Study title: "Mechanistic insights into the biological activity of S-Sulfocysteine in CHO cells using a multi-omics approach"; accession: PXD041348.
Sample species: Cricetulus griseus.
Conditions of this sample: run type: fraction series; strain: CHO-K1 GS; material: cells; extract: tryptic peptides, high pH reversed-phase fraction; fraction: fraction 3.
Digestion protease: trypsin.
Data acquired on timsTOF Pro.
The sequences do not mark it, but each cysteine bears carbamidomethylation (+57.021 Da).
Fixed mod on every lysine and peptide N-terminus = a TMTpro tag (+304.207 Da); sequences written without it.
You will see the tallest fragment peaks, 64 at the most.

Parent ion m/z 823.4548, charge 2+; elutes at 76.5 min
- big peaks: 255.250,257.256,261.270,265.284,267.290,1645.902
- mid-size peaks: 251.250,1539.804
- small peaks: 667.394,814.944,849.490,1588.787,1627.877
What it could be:
1) NAGSLTMSEK | 0.60
2) none of these | 0.40
Precursor neutral mass: 1644.895 Da
Assignments: 667.394 is y3, 814.944 is precursor-NH3++, 1645.902 is precursor